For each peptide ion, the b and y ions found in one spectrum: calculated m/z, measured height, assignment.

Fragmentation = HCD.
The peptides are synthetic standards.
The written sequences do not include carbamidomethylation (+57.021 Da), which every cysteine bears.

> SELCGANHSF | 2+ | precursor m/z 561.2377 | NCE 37
166.086;28.9(y1)  217.082;100.0(b2)  253.118;7.6(y2)  330.166;10.0(b3)  390.177;21.0(y3)  396.658;5.3(y7++)  504.220;9.6(y4)  632.279;30.1(y6)
792.309;23.3(y7)  905.393;12.7(y8)

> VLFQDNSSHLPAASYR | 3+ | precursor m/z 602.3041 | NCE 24
175.119;0.5(y1)  213.160;16.6(b2)  332.674;4.3(y6++)  338.182;0.2(y2)  360.228;1.9(b3)  389.216;0.5(y7++)  425.214;0.7(y3)  457.746;0.5(y8++)
488.287;0.6(b4)  496.251;0.7(y4)  501.262;0.6(y9++)  514.743;3.2(b9++)  544.778;0.8(y10++)  567.289;0.8(y5)  571.285;2.3(b10++)  601.799;5.2(y11++)
603.314;0.4(b5)  655.330;0.2(b12++)  659.313;14.2(y12++)  664.341;16.5(y6)  723.342;17.9(y13++)  777.425;1.9(y7)  796.876;100.0(y14++)  804.389;0.1(b7)
853.418;11.8(y15++)  914.484;0.7(y8)  1001.516;0.5(y9)  1028.480;0.9(b9)  1088.548;0.3(y10)  1141.564;0.8(b10)  1202.591;0.2(y11)  1317.618;0.4(y12)

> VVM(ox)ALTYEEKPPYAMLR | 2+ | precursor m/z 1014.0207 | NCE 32
175.119;9.5(y1)  199.144;11.3(b2)  346.180;23.4(b3)  417.217;23.9(b4)  530.301;6.2(b5)  631.348;4.7(b6)  749.374;4.7(y12++)  750.397;7.3(y6)
805.916;4.1(y13++)  841.435;4.3(y14++)  847.449;100.0(y7)  914.952;5.9(y15++)  975.544;22.5(y8)  1104.587;25.4(y9)  1233.630;30.1(y10)  1396.693;32.5(y11)
1497.741;47.7(y12)  1610.825;10.1(y13)  1681.862;5.7(y14)

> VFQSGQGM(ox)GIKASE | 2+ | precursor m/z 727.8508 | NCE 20
148.060;6.1(y1)  235.092;19.7(y2)  247.144;32.1(b2)  306.130;15.0(y3)  375.203;43.0(b3)  434.225;67.7(y4)  462.235;16.9(b4)  497.237;1.1(y10++)
519.256;6.6(b5)  540.753;1.7(y11++)  547.309;3.0(y5)  575.290;5.2(b11++)  604.330;19.3(y6)  604.782;100.0(y12++)  610.808;43.1(b12++)  647.315;18.9(b6)
654.324;48.8(b13++)  678.317;34.2(y13++)  704.336;4.2(b7)  751.365;6.7(y7)  808.387;32.5(y8)  851.372;9.6(b8)  908.393;3.1(b9)  936.445;8.6(y9)
993.467;32.4(y10)  1021.477;38.0(b10)  1080.499;61.4(y11)  1149.572;9.1(b11)  1208.558;24.7(y12)  1220.609;10.7(b12)  1307.641;1.6(b13)  1355.626;1.3(y13)

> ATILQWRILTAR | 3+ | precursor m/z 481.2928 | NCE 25
173.092;11.9(b2)  175.119;0.9(y1)  286.176;2.1(b3)  347.204;1.9(y3)  365.240;2.2(y6++)  399.260;1.5(b4)  435.253;0.8(b7++)  458.280;11.9(y7++)
460.288;1.8(y4)  491.795;0.3(b8++)  522.309;34.4(y8++)  527.319;0.3(b5)  573.372;2.6(y5)  578.851;88.0(y9++)  635.393;100.0(y10++)  685.917;14.0(y11++)
869.499;0.4(b7)  982.583;0.4(b8)  1095.667;0.3(b9)

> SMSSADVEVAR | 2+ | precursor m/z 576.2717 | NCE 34
175.119;28.4(y1)  219.080;28.4(b2)  246.156;9.6(y2)  306.112;3.0(b3)  345.224;10.0(y3)  474.267;16.0(y4)  573.336;36.6(y5)  688.362;28.8(y6)
759.400;28.3(y7)  846.432;33.5(y8)  933.464;100.0(y9)

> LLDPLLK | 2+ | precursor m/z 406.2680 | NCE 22
147.113;4.2(y1)  227.175;35.5(b2)  260.197;2.1(y2)  342.202;8.7(b3)  349.726;2.6(y6++)  439.255;4.3(b4)  470.334;33.1(y4)  552.339;1.7(b5)
585.361;100.0(y5)  698.445;41.7(y6)

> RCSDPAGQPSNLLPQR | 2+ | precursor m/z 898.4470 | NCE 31
175.119;8.0(y1)  400.230;8.1(y3)  513.314;1.7(y4)  519.198;100.0(b4)  642.294;3.0(b12++)  687.288;1.0(b6)  744.309;1.4(b7)  872.368;7.3(b8)
924.526;5.6(y8)  1109.606;1.9(y10)  1170.496;2.0(b11)  1277.696;96.4(y12)  1283.580;2.1(b12)  1396.664;7.1(b13)  1479.755;1.7(y14)  1621.775;2.4(b15)
1639.786;3.2(y15)

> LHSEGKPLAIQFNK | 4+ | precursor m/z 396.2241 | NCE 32
147.113;32.9(y1)  204.616;2.7(y3++)  251.150;100.0(b2)  261.156;39.9(y2)  338.182;11.3(b3)  375.201;7.1(b7++)  408.224;52.0(y3)  431.743;15.0(b8++)
467.261;38.0(b9++)  524.246;6.1(b5)  536.283;22.5(y4)  649.367;3.8(y5)  652.341;11.9(b6)  933.515;3.1(b9)

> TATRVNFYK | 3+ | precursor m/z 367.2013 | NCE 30
147.113;81.2(y1)  173.092;27.6(b2)  215.624;1.6(b4++)  265.158;1.3(b5++)  310.176;45.4(y2)  322.180;2.5(b6++)  413.732;5.5(y6++)  430.241;2.4(b4)
457.245;11.3(y3)  464.256;100.0(y7++)  499.775;96.3(y8++)  571.287;6.2(y4)  643.352;7.9(b6)  670.356;7.5(y5)  790.421;4.3(b7)  826.457;1.8(y6)

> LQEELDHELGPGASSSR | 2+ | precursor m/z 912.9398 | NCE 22
175.119;8.2(y1)  242.150;14.7(b2)  262.151;6.6(y2)  349.183;10.9(y3)  371.193;8.3(b3)  436.215;20.0(y4)  500.235;17.7(b4)  507.252;7.4(y5)
549.270;3.6(y11++)  613.319;12.5(b5)  661.326;47.3(y7)  663.326;8.0(y13++)  718.348;100.0(y8)  727.847;28.0(y14++)  728.346;54.3(b6)  792.368;51.9(y15++)
831.432;58.9(y9)  856.398;12.5(y16++)  865.405;30.3(b7)  960.474;38.4(y10)  994.448;44.1(b8)  1097.533;52.5(y11)  1107.532;70.0(b9)  1164.553;32.8(b10)
1212.560;24.7(y12)  1261.606;5.9(b11)  1325.644;13.3(y13)  1389.664;11.9(b13)  1454.687;6.8(y14)  1476.697;5.9(b14)  1583.730;7.5(y15)

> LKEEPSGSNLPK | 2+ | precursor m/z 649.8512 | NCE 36
147.113;51.1(y1)  242.186;37.4(b2)  244.166;69.6(y2)  357.250;4.8(y3)  371.229;28.2(b3)  500.271;6.1(b4)  528.272;21.9(b10++)  593.309;17.8(y11++)
615.346;7.0(y6)  702.378;6.2(y7)  799.431;100.0(y8)  928.473;26.5(y9)  942.453;7.9(b9)  1055.537;23.3(b10)  1057.516;53.7(y10)

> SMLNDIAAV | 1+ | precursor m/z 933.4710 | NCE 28
189.123;4.6(y2)  219.080;28.8(b2)  260.160;3.1(y3)  332.164;26.5(b3)  373.245;4.3(y4)  446.207;14.0(b4)  561.234;100.0(b5)  602.314;2.8(y6)
674.318;35.1(b6)  745.355;32.8(b7)  816.392;24.1(b8)

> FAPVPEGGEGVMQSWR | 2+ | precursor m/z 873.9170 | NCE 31
175.119;3.7(y1)  219.113;10.0(b2)  316.166;19.6(b3)  361.198;2.2(y2)  415.234;3.3(b4)  448.230;5.1(y3)  576.289;4.6(y4)  618.277;0.7(y11++)
666.804;65.3(y12++)  707.329;11.5(y5)  716.338;1.6(y13++)  764.864;2.0(y14++)  806.398;1.8(y6)  863.419;16.1(y7)  992.462;3.6(y8)  1049.483;5.3(y9)
1106.505;32.9(y10)  1235.547;12.9(y11)  1332.600;100.0(y12)  1431.669;3.4(y13)  1528.721;4.3(y14)